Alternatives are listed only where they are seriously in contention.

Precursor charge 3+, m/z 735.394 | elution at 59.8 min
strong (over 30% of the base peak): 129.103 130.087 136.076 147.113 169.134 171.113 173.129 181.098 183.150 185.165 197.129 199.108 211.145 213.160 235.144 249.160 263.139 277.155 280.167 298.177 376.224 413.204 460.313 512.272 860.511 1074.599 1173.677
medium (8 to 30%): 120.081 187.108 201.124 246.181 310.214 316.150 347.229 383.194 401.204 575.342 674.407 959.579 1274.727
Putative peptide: IPLVYVLNC[Carbamidomethyl]SGVKLDEQEK - 60%
Observed mass: 2203.160 Da
Annotated peaks: 147.11 y1; 211.15 b2; 129.10 y1-18; 130.09 y1-17; 183.15 a2; 136.08 Imm-Y

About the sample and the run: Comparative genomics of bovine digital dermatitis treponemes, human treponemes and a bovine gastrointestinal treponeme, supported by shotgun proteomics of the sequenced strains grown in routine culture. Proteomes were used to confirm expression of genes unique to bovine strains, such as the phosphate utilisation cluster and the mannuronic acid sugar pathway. Protease for the digest: trypsin. Instrument: Q Exactive.